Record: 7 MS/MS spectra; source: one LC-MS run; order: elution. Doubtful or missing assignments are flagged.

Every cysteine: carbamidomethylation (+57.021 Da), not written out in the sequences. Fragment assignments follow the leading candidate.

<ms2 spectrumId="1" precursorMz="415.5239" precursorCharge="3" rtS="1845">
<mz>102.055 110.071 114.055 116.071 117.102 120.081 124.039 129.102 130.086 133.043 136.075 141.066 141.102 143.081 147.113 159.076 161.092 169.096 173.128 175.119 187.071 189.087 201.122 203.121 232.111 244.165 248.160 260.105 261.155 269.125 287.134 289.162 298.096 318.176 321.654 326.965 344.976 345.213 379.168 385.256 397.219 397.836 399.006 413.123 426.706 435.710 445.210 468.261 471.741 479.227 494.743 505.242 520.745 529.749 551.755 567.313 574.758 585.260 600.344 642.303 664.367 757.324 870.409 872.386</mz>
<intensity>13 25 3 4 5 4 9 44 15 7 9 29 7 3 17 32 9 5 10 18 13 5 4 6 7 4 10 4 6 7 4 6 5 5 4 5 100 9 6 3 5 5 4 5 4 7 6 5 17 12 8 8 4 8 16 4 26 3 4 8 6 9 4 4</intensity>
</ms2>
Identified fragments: 147.113: y1+ | 248.160: y2+ | 345.213: y3+ | 505.242: y4+ | 642.303: y5+ | 321.654: y5++ | 757.324: y6+ | 379.168: y6++ | 870.409: y7+ | 435.710: y7++ | 479.227: y8++ | 529.749: y9++ | 187.071: b2+ | 129.102: y1-H2O+ | 130.086: y1-NH3+ | 116.071: y2-NH3++ | 426.706: y7-H2O++ | 520.745: y9-H2O++ | 159.076: a2+ | 413.123: internal DHC | 102.055: imm E | 110.071: imm H | 133.043: imm C(cam)
Candidate: GETSLDHCPTK
Match probability: 99%
Mods: only the fixed ones; Precursor mass error: -0.3 ppm; Protein: Dynein axonemal intermediate chain 3 (DNAI3, Q8IWG1); Location: 572-582; Protein's organism: Homo sapiens

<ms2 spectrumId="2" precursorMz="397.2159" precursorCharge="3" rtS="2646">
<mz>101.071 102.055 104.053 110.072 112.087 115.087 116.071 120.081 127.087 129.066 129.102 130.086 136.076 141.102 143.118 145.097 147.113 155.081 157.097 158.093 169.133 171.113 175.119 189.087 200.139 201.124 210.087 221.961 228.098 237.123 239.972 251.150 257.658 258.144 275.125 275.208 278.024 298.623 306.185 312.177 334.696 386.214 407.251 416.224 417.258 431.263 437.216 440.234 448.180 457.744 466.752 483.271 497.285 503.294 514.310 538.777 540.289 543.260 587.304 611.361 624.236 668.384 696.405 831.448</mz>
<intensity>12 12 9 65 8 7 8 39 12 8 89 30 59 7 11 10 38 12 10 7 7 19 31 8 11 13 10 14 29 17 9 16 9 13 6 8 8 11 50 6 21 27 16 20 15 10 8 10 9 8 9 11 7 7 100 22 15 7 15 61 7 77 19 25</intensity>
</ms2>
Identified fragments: 147.113: y1+ | 417.258: y4+ | 514.310: y5+ | 257.658: y5++ | 611.361: y6+ | 306.185: y6++ | 668.384: y7+ | 334.696: y7++ | 831.448: y8+ | 416.224: y8++ | 466.752: y9++ | 538.777: y11++ | 171.113: b2+ | 258.144: b3+ | 129.102: y1-H2O+ | 130.086: y1-NH3+ | 497.285: y5-NH3+ | 457.744: y9-H2O++ | 143.118: a2+ | 127.087: internal GP-CO | 155.081: internal GP | 189.087: internal ST | 112.087: imm R-NH3 | 136.076: imm Y
Candidate: IGSTYGPPGGRK
Match probability: 99%
Mods: none; Precursor mass error: +0.6 ppm; Protein: Dynein axonemal heavy chain 8 (DNAH8, Q96JB1); Location: 2506-2517; Protein's organism: Homo sapiens

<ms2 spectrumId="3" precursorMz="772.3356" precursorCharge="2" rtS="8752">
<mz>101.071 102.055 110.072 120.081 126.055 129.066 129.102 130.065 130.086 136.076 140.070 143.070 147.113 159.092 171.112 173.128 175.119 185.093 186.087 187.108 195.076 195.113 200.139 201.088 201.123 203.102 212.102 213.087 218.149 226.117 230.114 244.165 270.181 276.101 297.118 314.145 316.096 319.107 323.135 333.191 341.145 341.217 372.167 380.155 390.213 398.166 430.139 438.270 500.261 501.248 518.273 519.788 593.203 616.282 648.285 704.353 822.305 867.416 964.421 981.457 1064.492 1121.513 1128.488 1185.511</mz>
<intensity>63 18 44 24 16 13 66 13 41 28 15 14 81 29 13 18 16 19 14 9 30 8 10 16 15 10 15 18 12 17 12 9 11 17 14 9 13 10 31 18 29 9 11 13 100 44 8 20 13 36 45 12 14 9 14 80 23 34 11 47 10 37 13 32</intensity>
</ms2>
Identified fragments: 147.113: y1+ | 333.191: y2+ | 390.213: y3+ | 518.273: y4+ | 704.353: y5+ | 867.416: y6+ | 981.457: y7+ | 1128.488: y8+ | 1185.511: y9+ | 129.102: y1-H2O+ | 130.086: y1-NH3+ | 500.261: y4-H2O+ | 501.248: y4-NH3+ | 964.421: y7-NH3+ | 1064.492: y8-CH4SO+ | 1121.513: y9-CH4SO+ | 213.087: b2-H2O+ | 341.145: b3-H2O+ | 398.166: b4-H2O+ | 822.305: b7-H2O+ | 102.055: a1+ | 203.102: a2+ | 186.087: internal QG | 212.102: internal TQ-H2O | 230.114: internal TQ | 319.107: internal GM(ox)N | 372.167: internal WQG | 101.071: imm Q | 136.076: imm Y | 159.092: imm W
Candidate: ETQGM(ox)NYWQGWK
Match probability: 99%
Mods: oxidation on M5; Precursor mass error: +0.3 ppm

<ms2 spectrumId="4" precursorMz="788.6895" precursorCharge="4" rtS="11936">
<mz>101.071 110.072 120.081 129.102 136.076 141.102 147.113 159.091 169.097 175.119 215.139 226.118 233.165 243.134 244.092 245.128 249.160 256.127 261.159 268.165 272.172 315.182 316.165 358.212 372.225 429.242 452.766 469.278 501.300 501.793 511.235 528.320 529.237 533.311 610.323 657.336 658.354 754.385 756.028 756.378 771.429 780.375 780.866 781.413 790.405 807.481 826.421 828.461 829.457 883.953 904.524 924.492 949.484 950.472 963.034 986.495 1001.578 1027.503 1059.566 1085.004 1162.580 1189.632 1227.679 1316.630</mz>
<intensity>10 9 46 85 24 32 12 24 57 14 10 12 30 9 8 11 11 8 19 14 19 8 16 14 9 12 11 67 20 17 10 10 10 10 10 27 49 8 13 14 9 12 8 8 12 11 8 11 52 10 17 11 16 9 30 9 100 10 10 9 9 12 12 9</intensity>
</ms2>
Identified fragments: 147.113: y1+ | 372.225: y3+ | 469.278: y4+ | 807.481: y8+ | 904.524: y9+ | 452.766: y9++ | 1001.578: y10+ | 829.457: y16++ | 963.034: y19++ | 169.097: b2+ | 316.165: b3+ | 528.320: b5+ | 986.495: b9+ | 1227.679: b11+ | 129.102: y1-H2O+ | 754.385: b7-NH3+ | 141.102: a2+ | 226.118: internal PQ | 233.165: internal FL-CO | 244.092: internal DQ | 245.128: internal PF | 256.127: internal PAS | 261.159: internal FL | 268.165: internal PAV | 315.182: internal WK | 358.212: internal PFL | 529.237: internal PASSW | 533.311: internal PPPGLA | 657.336: internal PASSWK | 101.071: imm Q | 120.081: imm F | 159.091: imm W
Candidate: APFLVDQSQKLPAVPASSWKPPPGLAPPQK
Match probability: 90%
Mods: none; Precursor mass error: +1.9 ppm; Protein: Golgi-associated RAB2 interactor protein 5B (GARIN5B, Q8N5Q1); Location: 412-441; Protein's organism: Homo sapiens

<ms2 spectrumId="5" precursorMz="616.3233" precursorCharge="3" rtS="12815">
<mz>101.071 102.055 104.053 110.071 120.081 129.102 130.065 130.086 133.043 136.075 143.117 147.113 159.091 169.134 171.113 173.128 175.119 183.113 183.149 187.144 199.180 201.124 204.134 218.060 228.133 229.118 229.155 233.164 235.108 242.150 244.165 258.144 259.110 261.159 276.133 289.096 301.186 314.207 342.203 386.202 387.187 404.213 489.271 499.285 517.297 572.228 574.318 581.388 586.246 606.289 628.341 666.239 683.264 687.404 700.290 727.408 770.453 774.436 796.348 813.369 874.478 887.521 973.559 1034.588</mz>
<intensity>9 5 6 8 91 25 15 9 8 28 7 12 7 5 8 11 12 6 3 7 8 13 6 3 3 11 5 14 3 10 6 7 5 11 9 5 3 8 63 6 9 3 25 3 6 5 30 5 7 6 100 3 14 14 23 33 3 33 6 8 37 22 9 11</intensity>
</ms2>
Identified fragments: 147.113: y1+ | 404.213: y3+ | 517.297: y4+ | 574.318: y5+ | 687.404: y6+ | 774.436: y7+ | 887.521: y8+ | 1034.588: y9+ | 242.150: b2+ | 586.246: b5+ | 700.290: b6+ | 813.369: b7+ | 129.102: y1-H2O+ | 130.086: y1-NH3+ | 258.144: y2-H2O+ | 386.202: y3-H2O+ | 387.187: y3-NH3+ | 499.285: y4-H2O+ | 683.264: b6-NH3+ | 796.348: b7-NH3+ | 314.207: internal LSL | 101.071: imm Q | 102.055: imm E | 120.081: imm F
Candidate: IQDN(deam)NNLFLSLGLQEK
Match probability: 55%
Runners-up: IQDNN(deam)NLFLSLGLQEK - 35%
Too few site-determining ions to place the modification firmly.
Protein: Transmembrane and coiled-coil domain-containing protein 2 (TMCO2, Q7Z6W1); Location: 113-128; Protein's organism: Homo sapiens

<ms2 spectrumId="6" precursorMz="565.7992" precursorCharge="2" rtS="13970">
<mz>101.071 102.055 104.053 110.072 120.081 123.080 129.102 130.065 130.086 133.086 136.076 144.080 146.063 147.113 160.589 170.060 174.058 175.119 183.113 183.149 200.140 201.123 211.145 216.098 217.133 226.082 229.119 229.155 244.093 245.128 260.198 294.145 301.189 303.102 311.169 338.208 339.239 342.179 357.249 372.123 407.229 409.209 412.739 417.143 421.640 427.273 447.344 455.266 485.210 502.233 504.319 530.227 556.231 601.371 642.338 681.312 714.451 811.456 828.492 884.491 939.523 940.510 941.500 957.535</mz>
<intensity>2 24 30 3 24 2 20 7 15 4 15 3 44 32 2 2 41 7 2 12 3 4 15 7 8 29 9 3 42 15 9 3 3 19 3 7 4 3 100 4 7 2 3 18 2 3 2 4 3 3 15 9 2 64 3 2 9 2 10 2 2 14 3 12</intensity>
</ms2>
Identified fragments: 147.113: y1+ | 260.198: y2+ | 357.249: y3+ | 504.319: y4+ | 601.371: y5+ | 301.189: y5++ | 714.451: y6+ | 828.492: y7+ | 957.535: y8+ | 174.058: b1+ | 303.102: b2+ | 417.143: b3+ | 530.227: b4+ | 129.102: y1-H2O+ | 130.086: y1-NH3+ | 339.239: y3-H2O+ | 939.523: y8-H2O+ | 940.510: y8-NH3+ | 146.063: a1+ | 502.233: a4+ | 183.149: internal LP-CO | 211.145: internal LP | 216.098: internal EN-CO | 217.133: internal PF-CO | 226.082: internal EN-H2O | 244.093: internal EN | 245.128: internal PF | 342.179: internal PFP | 455.266: internal LPFP | 102.055: imm E | 104.053: imm M | 120.081: imm F
Candidate: (ac)-MENLPFPLK
Match probability: 99%
Mods: acetylation on the N-terminus; Precursor mass error: -0.3 ppm

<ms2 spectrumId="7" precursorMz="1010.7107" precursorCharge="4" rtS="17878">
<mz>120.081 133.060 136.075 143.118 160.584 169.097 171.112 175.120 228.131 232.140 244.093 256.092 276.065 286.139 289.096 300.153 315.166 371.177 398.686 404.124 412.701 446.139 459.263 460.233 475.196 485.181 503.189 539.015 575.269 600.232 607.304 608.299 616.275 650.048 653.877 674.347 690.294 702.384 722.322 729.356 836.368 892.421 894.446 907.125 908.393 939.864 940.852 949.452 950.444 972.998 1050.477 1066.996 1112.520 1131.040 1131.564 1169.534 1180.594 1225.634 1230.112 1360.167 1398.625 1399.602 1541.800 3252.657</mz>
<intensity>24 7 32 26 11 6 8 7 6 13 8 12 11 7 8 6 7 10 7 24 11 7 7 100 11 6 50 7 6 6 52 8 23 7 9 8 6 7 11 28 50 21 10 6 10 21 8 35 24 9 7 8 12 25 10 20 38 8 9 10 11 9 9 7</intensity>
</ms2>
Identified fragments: 175.120: y1+ | 232.140: y2+ | 460.233: y4+ | 607.304: y5+ | 722.322: y6+ | 836.368: y7+ | 949.452: y8+ | 1112.520: y9+ | 1169.534: y10+ | 276.065: b2+ | 404.124: b4+ | 503.189: b5+ | 616.275: b6+ | 729.356: b7+ | 892.421: b8+ | 1050.477: b10+ | 908.393: y16-NH3++ | 485.181: b5-H2O+ | 475.196: a5+ | 143.118: internal VA-CO | 171.112: internal VA | 286.139: internal LDG | 289.096: internal QC | 300.153: internal ALD | 120.081: imm F | 136.075: imm Y
Candidate: DCAGVILYSAECATQVALDGIQCFGGNGYINDFPMGR
Match probability: 90%
Mods: only the fixed ones; Precursor mass error: +3.2 ppm; Protein: Isovaleryl-CoA dehydrogenase, mitochondrial (IVD, P26440); Location: 359-395; Protein's organism: Homo sapiens

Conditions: Sample organism: Homo sapiens. The sample: material: ejaculated spermatozoa. The protease here was trypsin. Fragmentation by HCD.